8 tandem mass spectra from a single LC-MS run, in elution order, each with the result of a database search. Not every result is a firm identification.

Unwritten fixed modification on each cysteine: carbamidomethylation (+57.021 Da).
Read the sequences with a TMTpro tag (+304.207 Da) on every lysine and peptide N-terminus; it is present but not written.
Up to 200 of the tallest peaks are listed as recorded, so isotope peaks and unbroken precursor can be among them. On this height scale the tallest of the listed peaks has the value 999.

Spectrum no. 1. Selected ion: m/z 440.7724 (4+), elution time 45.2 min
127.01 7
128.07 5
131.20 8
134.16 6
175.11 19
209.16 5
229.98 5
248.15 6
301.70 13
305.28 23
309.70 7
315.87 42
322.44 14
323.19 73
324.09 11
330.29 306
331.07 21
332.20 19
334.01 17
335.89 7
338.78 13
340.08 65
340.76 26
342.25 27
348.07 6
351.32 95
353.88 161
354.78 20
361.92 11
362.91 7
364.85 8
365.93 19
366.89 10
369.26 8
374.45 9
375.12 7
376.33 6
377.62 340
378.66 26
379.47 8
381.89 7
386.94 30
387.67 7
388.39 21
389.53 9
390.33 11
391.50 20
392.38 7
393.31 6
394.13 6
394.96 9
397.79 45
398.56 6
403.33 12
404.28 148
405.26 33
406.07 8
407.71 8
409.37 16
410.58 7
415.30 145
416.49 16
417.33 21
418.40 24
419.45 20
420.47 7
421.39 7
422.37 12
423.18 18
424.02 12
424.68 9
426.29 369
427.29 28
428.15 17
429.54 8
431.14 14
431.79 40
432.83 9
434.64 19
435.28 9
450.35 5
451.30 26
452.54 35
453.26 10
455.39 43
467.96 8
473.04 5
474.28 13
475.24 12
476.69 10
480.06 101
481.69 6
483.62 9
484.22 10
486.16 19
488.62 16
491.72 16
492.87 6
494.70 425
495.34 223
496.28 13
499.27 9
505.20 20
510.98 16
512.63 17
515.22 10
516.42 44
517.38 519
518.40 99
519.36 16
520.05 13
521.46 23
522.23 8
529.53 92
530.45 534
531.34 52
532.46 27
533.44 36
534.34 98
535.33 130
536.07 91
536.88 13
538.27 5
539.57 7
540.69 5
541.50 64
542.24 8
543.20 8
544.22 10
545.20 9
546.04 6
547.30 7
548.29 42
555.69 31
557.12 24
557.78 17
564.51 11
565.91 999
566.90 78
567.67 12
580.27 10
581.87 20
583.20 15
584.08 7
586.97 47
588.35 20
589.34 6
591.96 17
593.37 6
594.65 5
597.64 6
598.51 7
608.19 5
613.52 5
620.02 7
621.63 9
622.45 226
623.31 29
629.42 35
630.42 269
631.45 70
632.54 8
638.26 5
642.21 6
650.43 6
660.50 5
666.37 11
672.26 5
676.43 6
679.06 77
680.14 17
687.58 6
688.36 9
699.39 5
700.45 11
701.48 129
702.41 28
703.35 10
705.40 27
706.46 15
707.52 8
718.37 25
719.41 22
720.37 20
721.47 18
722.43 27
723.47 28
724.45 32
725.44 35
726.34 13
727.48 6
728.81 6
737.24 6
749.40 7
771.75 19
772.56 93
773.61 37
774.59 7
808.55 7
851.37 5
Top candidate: VLQ(+0.98)RWSRQILR
Probability correct: 25%
Close rivals: VLQRWSRQILR via the M+1 peak [5%]
Peak annotations for the first candidate:
- y6^2, 386.94
- b1, 404.28
- b1 isotope, 405.26
- y9^3, 415.30
- y7^2, 480.06
- b5^2, 494.70
- b2, 517.38
- b2 isotope, 518.40
- y9^2, 622.45
- y10^2, 679.06
- y6, 772.56
- y6 isotope, 773.61

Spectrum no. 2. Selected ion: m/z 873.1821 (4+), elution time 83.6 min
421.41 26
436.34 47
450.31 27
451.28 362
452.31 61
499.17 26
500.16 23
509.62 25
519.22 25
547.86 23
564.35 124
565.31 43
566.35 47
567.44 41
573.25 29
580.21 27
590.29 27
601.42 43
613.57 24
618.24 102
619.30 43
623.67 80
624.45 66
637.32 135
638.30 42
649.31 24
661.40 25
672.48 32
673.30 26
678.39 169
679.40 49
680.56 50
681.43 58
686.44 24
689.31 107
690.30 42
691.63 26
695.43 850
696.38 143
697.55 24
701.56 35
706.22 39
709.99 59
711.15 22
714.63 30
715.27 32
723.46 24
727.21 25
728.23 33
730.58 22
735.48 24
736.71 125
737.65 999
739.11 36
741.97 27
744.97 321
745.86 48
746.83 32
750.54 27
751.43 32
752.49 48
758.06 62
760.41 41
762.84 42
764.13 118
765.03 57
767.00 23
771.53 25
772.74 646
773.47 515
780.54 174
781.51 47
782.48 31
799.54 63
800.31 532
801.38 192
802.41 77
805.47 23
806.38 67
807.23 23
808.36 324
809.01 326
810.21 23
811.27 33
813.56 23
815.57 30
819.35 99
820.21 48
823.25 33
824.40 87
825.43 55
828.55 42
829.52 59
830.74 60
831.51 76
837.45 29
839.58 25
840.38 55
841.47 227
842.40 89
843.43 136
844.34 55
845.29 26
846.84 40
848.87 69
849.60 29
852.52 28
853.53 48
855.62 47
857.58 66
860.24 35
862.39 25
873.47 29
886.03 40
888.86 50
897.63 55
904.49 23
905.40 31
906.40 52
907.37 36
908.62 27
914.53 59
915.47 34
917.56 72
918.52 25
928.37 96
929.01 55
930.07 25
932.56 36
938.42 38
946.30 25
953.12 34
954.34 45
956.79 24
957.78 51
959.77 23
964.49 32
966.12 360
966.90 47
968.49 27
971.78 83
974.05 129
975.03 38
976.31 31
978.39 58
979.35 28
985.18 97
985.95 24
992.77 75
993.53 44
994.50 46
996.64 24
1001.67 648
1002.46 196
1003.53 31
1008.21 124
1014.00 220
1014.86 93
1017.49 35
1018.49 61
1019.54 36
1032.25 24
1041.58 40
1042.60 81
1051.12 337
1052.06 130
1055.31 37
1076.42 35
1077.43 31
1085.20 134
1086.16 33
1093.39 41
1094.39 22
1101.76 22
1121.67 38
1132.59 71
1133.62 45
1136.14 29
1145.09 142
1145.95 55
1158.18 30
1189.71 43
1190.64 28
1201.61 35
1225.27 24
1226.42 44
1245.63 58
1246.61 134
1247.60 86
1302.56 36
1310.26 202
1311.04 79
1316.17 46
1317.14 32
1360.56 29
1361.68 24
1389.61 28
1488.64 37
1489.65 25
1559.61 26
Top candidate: TCAYAPSGNYVACGGLDNICSIYNLK
Probability correct: 99%
Calculated mass: 3488.7024 Da; Mass error: -0.9 ppm; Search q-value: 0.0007
Peak annotations:
- y1, 451.28
- y1 isotope, 452.31
- y2, 564.35
- y2 isotope, 565.31
- b2, 566.35
- b3, 637.32
- b3 isotope, 638.30
- y3, 678.39
- y3 isotope, 679.40
- b10^2, 695.43
- b11^2, 744.97
- b12^2, 780.54
- b4, 800.31
- b4 isotope, 801.38
- y4-NH3, 824.40
- y4-NH3 isotope, 825.43
- y4, 841.47
- y4 isotope, 842.40
- a5, 843.43
- y14^2, 966.12
- b6, 968.49
- b16^2, 974.05
- y15^2, 1001.67
- y6, 1041.58
- y16^2, 1051.12
- b19^2, 1145.09
- y7, 1201.61
- y21^2, 1310.26
- b10, 1389.61
- b11, 1488.64
- b11 isotope, 1489.65

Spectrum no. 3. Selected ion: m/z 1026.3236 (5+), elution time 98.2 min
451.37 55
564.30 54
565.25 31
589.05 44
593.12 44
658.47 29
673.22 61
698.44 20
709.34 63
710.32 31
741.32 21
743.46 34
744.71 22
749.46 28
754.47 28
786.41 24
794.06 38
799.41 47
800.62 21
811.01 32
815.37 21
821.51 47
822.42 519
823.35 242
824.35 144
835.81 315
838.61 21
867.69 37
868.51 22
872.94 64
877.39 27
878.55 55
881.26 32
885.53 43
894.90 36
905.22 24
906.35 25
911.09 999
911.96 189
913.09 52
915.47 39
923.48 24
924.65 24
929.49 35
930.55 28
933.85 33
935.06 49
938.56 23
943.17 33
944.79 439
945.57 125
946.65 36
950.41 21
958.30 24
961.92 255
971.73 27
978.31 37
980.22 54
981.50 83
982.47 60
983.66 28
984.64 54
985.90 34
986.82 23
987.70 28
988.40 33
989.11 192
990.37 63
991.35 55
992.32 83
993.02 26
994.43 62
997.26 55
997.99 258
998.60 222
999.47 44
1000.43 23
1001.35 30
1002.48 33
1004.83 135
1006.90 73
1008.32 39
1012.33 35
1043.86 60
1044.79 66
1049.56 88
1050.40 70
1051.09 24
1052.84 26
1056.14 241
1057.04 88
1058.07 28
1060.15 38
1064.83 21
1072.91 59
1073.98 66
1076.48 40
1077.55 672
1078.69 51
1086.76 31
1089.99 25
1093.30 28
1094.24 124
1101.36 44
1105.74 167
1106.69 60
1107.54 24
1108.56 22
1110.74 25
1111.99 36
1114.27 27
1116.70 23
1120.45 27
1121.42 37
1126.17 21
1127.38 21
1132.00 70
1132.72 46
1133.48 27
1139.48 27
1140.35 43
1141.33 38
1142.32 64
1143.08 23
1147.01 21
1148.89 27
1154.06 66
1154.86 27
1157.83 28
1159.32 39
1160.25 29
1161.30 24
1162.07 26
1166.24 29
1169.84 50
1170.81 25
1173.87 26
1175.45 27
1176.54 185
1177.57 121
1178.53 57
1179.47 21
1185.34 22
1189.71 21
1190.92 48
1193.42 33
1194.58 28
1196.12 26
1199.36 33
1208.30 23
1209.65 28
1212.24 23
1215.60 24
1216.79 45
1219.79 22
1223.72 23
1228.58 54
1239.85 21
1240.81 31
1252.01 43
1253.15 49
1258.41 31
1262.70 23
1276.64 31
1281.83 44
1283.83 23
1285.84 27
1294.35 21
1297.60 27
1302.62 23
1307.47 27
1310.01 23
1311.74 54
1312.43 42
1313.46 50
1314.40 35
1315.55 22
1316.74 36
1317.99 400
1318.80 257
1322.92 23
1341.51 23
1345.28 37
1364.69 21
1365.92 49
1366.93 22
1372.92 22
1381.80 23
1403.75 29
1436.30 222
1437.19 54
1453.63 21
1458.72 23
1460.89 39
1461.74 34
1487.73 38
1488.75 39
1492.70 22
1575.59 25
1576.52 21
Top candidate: CMLLPWAPTDMLDLSSCTPEPPAEHYQAILEENKEK via the M+1 peak
Probability correct: 75%
Close rivals: CMLLPWAPTDMLDLSSCTPEPPAEHYQAILEEN(+0.98)KEK [15%]
Peak annotations for the first candidate:
- y1, 451.37
- b3, 709.34
- b3 isotope, 710.32
- b4, 822.42
- b4 isotope, 823.35
- y18^3, 911.09
- y19^3, 944.79
- b14^2, 981.50
- y20^3, 997.99
- a6, 1077.55
- b6, 1105.74
- b6 isotope, 1106.69
- b7, 1176.54
- b7 isotope, 1177.57
- y29^3, 1317.99

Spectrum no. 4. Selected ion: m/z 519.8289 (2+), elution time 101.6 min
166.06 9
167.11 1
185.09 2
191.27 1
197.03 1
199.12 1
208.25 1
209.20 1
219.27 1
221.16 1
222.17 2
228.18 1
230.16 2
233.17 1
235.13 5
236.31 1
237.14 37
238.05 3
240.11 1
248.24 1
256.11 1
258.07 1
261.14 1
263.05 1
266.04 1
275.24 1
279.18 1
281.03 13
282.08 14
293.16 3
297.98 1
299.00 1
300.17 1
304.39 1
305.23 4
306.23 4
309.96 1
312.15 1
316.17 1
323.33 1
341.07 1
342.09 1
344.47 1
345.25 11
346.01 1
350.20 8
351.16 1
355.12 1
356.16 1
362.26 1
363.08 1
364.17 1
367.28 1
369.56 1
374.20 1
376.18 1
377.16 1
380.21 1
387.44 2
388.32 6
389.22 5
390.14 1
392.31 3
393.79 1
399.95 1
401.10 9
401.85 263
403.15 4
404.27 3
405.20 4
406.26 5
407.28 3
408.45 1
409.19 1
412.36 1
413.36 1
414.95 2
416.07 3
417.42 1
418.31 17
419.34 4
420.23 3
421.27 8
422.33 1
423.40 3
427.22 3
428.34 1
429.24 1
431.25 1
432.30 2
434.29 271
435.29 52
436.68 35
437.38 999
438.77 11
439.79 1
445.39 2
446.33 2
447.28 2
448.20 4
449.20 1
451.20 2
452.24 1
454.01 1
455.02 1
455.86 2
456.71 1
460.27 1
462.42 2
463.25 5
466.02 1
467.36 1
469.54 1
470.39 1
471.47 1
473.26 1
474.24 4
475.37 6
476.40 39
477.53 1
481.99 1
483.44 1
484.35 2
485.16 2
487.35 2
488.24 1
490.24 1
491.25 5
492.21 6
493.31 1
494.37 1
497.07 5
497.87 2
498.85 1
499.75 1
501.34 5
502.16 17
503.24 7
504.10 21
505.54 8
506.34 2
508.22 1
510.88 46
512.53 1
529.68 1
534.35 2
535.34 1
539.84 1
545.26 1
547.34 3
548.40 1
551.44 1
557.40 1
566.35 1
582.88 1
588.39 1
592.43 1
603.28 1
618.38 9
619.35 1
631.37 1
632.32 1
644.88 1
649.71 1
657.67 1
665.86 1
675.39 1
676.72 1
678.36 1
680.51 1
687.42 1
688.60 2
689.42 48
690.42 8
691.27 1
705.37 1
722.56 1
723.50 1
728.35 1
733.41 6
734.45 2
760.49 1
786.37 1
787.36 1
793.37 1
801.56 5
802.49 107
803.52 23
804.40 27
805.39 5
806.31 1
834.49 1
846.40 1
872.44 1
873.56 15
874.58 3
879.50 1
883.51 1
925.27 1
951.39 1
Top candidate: SILALAF
Probability correct: 30%
Close rivals: SIIAIAF [30%]; SLIALAF [30%]
Peak annotations for the first candidate:
- y2, 237.14
- precursor-H2O^2, 510.88
- b4, 689.42
- b4 isotope, 690.42
- b5, 802.49
- b5 isotope, 803.52

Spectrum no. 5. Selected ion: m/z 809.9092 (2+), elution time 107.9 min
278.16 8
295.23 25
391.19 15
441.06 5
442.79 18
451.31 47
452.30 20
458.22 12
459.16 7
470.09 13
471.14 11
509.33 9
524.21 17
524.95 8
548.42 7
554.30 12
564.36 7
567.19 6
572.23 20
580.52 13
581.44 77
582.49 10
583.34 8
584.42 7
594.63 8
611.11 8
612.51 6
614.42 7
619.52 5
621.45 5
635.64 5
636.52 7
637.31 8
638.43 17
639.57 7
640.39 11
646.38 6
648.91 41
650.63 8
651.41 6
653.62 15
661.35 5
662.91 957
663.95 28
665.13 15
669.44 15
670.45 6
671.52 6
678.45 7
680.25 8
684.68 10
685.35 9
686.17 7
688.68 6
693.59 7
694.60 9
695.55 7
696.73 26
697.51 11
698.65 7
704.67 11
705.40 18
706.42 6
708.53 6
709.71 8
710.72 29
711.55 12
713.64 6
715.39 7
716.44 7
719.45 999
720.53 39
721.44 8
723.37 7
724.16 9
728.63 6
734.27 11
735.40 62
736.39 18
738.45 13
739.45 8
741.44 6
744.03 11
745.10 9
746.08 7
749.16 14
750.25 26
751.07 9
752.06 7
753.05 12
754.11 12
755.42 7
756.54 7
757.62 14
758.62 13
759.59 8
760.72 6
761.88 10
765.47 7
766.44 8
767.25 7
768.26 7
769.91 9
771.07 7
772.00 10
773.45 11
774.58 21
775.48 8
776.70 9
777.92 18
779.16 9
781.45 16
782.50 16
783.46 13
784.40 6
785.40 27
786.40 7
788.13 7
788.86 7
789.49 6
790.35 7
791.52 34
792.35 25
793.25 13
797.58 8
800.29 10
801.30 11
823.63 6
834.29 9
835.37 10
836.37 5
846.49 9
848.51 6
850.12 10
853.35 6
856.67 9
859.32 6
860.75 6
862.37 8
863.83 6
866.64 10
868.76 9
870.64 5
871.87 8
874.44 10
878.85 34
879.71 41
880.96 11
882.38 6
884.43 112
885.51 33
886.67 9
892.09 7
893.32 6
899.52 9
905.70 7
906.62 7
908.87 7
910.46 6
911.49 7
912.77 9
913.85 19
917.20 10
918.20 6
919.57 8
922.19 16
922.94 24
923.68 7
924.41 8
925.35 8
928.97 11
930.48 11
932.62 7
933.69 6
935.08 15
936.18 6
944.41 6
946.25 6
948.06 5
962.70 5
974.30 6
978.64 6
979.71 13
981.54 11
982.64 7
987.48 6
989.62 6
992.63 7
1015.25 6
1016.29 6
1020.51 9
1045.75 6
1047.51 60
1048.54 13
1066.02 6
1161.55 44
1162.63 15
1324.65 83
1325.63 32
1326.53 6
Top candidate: GFEFVYNYLY
Probability correct: 90%
Calculated mass: 1617.8040 Da; Mass error: -0.1 ppm; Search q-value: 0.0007
Peak annotations:
- y2, 295.23
- y4, 572.23
- y5, 735.40
- y5 isotope, 736.39
- b4, 785.40
- b4 isotope, 786.40
- b5, 884.43
- b5 isotope, 885.51
- b6, 1047.51
- b6 isotope, 1048.54
- b7, 1161.55
- b7 isotope, 1162.63
- b8, 1324.65
- b8 isotope, 1325.63

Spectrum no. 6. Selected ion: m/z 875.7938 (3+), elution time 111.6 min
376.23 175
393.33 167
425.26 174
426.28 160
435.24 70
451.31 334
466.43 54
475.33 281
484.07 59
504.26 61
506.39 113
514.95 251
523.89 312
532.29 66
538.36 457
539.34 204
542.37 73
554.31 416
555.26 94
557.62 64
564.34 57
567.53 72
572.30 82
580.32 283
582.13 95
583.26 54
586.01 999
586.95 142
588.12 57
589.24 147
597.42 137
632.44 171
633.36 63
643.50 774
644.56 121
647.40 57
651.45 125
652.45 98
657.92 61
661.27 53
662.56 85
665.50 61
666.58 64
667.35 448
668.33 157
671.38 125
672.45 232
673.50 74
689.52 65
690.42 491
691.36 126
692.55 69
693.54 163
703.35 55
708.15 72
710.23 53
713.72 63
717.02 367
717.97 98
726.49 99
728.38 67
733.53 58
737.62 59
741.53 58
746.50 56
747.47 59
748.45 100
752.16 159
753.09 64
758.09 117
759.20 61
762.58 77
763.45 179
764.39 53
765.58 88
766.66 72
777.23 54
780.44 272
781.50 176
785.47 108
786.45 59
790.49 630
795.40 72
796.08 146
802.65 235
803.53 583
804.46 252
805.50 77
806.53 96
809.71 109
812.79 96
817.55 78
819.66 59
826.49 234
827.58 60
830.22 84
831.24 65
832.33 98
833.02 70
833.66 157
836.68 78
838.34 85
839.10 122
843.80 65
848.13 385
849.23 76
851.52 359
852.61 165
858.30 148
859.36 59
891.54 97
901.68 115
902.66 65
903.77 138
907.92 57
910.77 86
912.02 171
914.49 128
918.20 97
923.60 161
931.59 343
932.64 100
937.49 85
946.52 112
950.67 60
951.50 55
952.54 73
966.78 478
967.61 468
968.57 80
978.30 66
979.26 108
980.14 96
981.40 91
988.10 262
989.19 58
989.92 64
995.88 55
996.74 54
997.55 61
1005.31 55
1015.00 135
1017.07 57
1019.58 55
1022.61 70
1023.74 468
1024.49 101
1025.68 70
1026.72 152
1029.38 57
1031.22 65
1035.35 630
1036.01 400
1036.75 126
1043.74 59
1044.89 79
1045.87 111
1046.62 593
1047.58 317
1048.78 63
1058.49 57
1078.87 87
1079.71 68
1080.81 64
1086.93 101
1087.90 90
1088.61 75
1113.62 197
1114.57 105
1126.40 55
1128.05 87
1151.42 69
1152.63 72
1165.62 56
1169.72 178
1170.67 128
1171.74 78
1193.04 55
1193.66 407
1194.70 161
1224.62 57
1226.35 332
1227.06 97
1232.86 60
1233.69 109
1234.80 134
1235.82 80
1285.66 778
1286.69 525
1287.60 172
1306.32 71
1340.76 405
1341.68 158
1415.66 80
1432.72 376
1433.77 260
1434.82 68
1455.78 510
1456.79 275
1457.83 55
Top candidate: AVGGTLQDFFN(+0.98)GFDALLEHIR
Probability correct: 98%
Calculated mass: 2624.3559 Da; Mass error: +1.4 ppm; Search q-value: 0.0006
Peak annotations:
- b1, 376.23
- y3, 425.26
- b2, 475.33
- b3, 532.29
- y4, 554.31
- y4 isotope, 555.26
- y10^2, 586.01
- y11^2, 643.50
- y5, 667.35
- y5 isotope, 668.33
- b5-H2O, 672.45
- b5-H2O isotope, 673.50
- b5, 690.42
- b5 isotope, 691.36
- y12^2, 717.02
- y6-NH3, 763.45
- y6-NH3 isotope, 764.39
- y6, 780.44
- y6 isotope, 781.50
- b6-H2O, 785.47
- b6-H2O isotope, 786.45
- y13^2, 790.49
- b6, 803.53
- b6 isotope, 804.46
- y14^2, 848.13
- y7, 851.52
- y7 isotope, 852.61
- y15^2, 912.02
- b15^2, 923.60
- b7, 931.59
- b7 isotope, 932.64
- b17^2, 1036.75
- b8, 1046.62
- y9, 1113.62
- y9 isotope, 1114.57
- b19^2, 1169.72
- b9, 1193.66
- b9 isotope, 1194.70
- b20^2, 1226.35
- y11, 1285.66
- y11 isotope, 1286.69
- b10, 1340.76
- b10 isotope, 1341.68
- y12, 1432.72
- y12 isotope, 1433.77
- b11, 1455.78
- b11 isotope, 1456.79

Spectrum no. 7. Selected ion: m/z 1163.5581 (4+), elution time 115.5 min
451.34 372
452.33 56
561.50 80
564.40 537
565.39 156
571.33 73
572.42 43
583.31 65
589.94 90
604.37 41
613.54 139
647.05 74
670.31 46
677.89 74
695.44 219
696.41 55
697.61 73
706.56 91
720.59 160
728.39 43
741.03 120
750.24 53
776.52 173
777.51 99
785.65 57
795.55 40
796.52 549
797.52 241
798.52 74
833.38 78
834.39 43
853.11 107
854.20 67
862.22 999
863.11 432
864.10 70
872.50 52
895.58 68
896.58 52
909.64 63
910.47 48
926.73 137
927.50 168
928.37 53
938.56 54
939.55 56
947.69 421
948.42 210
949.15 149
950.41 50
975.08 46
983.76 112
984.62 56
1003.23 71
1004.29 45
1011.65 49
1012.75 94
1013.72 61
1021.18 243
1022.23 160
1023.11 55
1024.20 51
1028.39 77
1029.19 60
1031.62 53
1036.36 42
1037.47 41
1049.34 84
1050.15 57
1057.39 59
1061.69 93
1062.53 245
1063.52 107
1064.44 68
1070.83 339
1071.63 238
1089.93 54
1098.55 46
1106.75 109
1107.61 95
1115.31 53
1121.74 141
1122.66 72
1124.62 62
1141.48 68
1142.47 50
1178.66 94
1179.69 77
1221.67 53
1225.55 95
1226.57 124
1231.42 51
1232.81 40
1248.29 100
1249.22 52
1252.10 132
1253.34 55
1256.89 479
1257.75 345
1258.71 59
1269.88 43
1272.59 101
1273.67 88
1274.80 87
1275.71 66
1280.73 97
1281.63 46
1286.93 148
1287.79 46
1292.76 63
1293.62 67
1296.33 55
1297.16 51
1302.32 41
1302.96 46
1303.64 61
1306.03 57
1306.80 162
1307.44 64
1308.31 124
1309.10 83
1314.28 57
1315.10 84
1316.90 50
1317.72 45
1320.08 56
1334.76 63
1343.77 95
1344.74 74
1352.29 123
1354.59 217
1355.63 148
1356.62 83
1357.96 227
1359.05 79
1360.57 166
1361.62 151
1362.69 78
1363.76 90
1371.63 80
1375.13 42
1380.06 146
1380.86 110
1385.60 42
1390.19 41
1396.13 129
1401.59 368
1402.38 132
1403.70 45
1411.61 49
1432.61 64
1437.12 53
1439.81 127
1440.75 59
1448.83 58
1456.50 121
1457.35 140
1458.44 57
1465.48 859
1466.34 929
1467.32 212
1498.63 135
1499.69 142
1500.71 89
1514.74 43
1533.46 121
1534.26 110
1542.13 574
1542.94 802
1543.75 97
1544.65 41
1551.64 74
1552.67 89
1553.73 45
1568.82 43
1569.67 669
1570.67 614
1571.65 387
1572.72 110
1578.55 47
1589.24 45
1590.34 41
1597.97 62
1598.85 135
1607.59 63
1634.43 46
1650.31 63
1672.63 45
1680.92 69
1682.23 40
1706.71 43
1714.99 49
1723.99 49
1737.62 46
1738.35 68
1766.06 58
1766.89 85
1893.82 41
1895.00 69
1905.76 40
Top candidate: MFSYDNYEGSAPNLFVWNDMNEPSVFNGPEVTMLK
Probability correct: 99%
Calculated mass: 4650.2043 Da; Mass error: -0.2 ppm; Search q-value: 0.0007
Peak annotations:
- y1, 451.34
- y1 isotope, 452.33
- y2, 564.40
- y2 isotope, 565.39
- b2, 583.31
- y8^2, 589.94
- b3, 670.31
- y3, 695.44
- y3 isotope, 696.41
- y10^2, 720.59
- y4, 796.52
- y4 isotope, 797.52
- b4, 833.38
- b4 isotope, 834.39
- y13^2, 862.22
- y5, 895.58
- y14^2, 926.73
- b5, 948.42
- y15^2, 983.76
- b6, 1062.53
- b6 isotope, 1063.52
- y17^2, 1106.75
- y7, 1121.74
- y7 isotope, 1122.66
- y8, 1178.66
- y8 isotope, 1179.69
- b7, 1225.55
- y19^2, 1256.89
- y9, 1292.76
- b20^2, 1343.77
- b8, 1354.59
- b8 isotope, 1355.63
- b9, 1411.61
- y10, 1439.81
- y10 isotope, 1440.75
- b22^2, 1465.48
- b10, 1498.63
- b10 isotope, 1499.69
- y24^2, 1542.13
- b11-H2O, 1551.64
- b11-NH3, 1552.67
- b11-NH3 isotope, 1553.73
- b11, 1569.67
- b11 isotope, 1570.67
- b14, 1893.82

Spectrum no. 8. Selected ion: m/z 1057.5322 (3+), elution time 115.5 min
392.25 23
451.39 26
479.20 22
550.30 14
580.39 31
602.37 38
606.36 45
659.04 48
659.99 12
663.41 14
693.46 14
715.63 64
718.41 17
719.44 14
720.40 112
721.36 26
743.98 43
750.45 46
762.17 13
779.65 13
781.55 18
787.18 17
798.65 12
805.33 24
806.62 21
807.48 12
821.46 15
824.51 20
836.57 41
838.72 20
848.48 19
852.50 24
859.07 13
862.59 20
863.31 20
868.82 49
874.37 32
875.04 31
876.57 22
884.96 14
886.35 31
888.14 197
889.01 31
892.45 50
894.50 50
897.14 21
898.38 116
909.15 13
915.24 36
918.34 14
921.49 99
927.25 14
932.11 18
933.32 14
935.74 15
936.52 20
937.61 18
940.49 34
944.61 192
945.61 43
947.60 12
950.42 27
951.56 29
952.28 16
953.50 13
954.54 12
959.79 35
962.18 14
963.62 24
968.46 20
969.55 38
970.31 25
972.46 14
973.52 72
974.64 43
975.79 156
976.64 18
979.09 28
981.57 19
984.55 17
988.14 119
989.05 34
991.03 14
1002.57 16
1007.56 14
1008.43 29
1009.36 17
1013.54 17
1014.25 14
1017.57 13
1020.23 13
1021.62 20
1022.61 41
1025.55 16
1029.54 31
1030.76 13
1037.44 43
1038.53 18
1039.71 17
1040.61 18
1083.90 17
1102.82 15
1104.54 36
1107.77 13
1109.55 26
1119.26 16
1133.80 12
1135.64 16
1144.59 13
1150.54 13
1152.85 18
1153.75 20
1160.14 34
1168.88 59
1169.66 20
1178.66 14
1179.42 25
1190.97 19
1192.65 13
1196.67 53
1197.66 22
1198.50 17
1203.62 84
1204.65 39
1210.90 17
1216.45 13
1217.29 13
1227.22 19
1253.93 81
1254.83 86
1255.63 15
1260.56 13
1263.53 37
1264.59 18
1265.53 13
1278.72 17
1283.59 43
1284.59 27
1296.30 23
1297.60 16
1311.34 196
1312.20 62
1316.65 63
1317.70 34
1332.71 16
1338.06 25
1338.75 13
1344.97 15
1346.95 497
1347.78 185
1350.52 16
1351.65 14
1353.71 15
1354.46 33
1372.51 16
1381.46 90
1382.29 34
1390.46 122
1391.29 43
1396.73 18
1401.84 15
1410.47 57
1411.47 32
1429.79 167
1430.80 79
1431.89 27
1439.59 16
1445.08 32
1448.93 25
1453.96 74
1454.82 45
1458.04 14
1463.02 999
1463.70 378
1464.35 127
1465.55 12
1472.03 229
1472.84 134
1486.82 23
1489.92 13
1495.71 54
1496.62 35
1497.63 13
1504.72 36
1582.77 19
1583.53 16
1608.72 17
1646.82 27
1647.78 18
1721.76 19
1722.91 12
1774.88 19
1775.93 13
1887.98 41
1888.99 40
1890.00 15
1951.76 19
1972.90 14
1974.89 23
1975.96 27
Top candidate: DSVNPGVMVLLGCGALSSTCGQLASYPL
Probability correct: 90%
Calculated mass: 3169.5782 Da; Mass error: -1.1 ppm; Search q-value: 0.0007
Peak annotations:
- b3, 606.36
- b4, 720.40
- b4 isotope, 721.36
- b14^2, 852.50
- b6, 874.37
- b15^2, 888.14
- b16^2, 944.61
- b7, 973.52
- b7 isotope, 974.64
- b17^2, 988.14
- y9, 1008.43
- y9 isotope, 1009.36
- b8, 1104.54
- y10, 1109.55
- y11, 1196.67
- y11 isotope, 1197.66
- b9, 1203.62
- b9 isotope, 1204.65
- b22^2, 1254.83
- y12, 1283.59
- y12 isotope, 1284.59
- b23^2, 1311.34
- b10, 1316.65
- b10 isotope, 1317.70
- b24^2, 1346.95
- b25-H2O^2, 1381.46
- b25^2, 1390.46
- b11, 1429.79
- b11 isotope, 1430.80
- b26-H2O^2, 1463.02
- b26^2, 1472.03
- b12, 1486.82
- b13, 1646.82
- b13 isotope, 1647.78
- b16, 1887.98
- b16 isotope, 1888.99
- b17, 1974.89
- b17 isotope, 1975.96

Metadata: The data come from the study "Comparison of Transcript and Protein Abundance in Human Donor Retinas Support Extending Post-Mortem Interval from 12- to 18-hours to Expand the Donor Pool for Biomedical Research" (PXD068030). Species: Homo sapiens. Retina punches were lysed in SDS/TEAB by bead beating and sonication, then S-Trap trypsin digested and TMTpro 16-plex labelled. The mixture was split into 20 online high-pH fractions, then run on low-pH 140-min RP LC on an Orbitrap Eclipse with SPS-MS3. Recorded for this sample: material: retina (macular punch inferior to fovea); mixed in multiplex: post-mortem interval 12 h and 18 h, 7 donors; fraction: high pH fraction 31% acetonitrile. Proteolysis was carried out with trypsin. Fragmentation by CID; spectra measured on Orbitrap Eclipse. Fragment masses are of low resolution, good to about 0.5 m/z.